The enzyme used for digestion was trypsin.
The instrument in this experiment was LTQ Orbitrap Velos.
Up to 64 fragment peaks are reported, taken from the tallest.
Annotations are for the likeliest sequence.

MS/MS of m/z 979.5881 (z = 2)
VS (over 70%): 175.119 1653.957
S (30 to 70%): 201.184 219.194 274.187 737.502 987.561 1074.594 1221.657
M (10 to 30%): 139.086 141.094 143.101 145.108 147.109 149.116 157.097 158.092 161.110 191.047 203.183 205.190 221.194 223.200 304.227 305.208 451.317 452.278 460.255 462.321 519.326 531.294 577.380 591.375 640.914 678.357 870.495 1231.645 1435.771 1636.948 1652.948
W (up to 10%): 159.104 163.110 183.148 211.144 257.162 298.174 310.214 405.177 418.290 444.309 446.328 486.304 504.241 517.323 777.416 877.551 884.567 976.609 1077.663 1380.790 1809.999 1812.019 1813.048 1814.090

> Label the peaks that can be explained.
y1-NH3 = 158.092, y1 = 175.119, y2-NH3 = 257.162, y2 = 274.187, int(SPL) = 298.174, int(PLV) = 310.214, int(FAGE) = 405.177, y4 = 460.255, y5 = 531.294, b6++ = 640.914, y6 = 678.357, b1 = 737.502, y7 = 777.416, b2 = 884.567, y9 = 987.561, y10 = 1074.594, y11 = 1221.657

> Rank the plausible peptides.
(+304.21)-K(+304.21)FSPLVFAGEVR [confident, 99%]

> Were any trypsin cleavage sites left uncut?
The sequence shows 1: after K1.

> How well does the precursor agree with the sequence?
Calculated m/z: 979.5878; error: +0.3 ppm.

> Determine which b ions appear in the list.
b1, b2 and b6.

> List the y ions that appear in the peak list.
y1, y2, y4, y5, y6, y7, y9, y10 and y11.